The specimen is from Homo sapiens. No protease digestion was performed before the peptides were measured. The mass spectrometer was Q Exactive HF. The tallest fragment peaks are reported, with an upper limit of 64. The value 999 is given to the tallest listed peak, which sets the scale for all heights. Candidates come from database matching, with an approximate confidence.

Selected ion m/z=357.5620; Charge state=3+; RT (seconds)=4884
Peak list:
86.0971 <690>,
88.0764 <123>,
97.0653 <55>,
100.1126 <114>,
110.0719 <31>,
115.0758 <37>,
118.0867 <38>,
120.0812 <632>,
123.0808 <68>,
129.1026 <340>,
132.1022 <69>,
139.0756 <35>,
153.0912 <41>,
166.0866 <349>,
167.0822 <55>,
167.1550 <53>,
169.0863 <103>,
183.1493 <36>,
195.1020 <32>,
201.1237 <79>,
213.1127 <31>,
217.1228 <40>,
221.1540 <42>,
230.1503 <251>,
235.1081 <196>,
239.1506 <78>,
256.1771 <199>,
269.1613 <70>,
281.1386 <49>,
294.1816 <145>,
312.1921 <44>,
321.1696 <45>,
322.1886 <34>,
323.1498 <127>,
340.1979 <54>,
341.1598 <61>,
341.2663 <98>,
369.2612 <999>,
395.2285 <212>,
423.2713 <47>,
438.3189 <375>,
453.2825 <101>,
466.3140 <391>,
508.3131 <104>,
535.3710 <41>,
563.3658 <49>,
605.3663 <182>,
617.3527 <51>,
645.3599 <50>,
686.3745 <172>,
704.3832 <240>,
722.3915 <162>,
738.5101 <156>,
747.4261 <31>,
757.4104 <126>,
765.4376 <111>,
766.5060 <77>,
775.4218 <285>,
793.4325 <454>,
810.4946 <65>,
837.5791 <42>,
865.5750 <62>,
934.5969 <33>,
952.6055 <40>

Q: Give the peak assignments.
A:
  166.09 y1 +F
  294.18 y2 +K
  395.23 y3 +T
  508.31 y4 +I
  605.37 y5 +P
  256.18 b2 +VR
  369.26 b3 +L
  466.31 b4 +P
  563.37 b5 +P
  239.15 b2-NH3
  341.27 a3
  438.32 a4
  535.37 a5
  230.15 int. TK
  312.19 int. PIT
  86.10 Imm-L/I
  120.08 Imm-F

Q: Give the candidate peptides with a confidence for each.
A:
  VRLPPITKF (0.99)

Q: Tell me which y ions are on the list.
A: y1, y2, y3, y4 and y5.